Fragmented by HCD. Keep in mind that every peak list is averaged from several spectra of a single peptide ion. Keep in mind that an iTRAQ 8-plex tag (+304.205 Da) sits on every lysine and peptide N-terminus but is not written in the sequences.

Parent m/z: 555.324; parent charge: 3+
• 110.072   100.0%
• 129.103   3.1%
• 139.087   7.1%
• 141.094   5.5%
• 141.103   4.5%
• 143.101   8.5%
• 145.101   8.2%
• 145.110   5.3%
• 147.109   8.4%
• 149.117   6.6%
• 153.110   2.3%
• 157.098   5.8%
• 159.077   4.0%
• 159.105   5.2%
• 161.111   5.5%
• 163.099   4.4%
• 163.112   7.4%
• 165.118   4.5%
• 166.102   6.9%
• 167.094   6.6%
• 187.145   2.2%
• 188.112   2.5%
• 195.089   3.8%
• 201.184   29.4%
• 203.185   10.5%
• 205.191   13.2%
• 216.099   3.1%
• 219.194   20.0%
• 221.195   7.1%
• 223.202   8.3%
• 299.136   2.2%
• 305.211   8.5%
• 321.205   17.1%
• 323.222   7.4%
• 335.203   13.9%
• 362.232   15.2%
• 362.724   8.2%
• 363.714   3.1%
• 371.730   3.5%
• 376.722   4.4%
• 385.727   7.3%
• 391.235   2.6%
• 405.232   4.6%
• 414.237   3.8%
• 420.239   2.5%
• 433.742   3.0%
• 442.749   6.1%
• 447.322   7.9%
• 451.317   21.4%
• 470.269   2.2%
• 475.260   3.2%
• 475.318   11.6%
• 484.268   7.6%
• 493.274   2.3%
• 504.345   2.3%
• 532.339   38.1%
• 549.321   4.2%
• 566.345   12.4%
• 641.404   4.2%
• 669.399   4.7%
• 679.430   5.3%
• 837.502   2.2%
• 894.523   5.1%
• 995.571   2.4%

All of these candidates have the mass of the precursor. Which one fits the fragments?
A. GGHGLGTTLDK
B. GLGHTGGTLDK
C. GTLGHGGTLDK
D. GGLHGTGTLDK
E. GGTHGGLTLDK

B, sequence GLGHTGGTLDK. The number of matched b and y ions is 7 for A, 15 for B, 10 for C, 13 for D and 6 for E.

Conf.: 99%
Fragment matches: 451.317 -> y1 | 566.345 -> y2 | 679.430 -> y3 | 837.502 -> y5 | 894.523 -> y6 | 995.571 -> y7 | 362.232 -> b1 | 475.318 -> b2 | 532.339 -> b3 | 669.399 -> b4 | 335.203 -> b4 2+ | 385.727 -> b5 2+ | 414.237 -> b6 2+ | 442.749 -> b7 2+ | 493.274 -> b8 2+ | 376.722 -> b5-H2O 2+ | 405.232 -> b6-H2O 2+ | 433.742 -> b7-H2O 2+ | 484.268 -> b8-H2O 2+ | 447.322 -> a2 | 504.345 -> a3 | 641.404 -> a4 | 549.321 -> prec-H2O 3+ | 159.077 -> internal TG | 167.094 -> internal GH-CO | 195.089 -> internal GH | 216.099 -> internal TGG | 110.072 -> imm H | 305.211 -> intact tag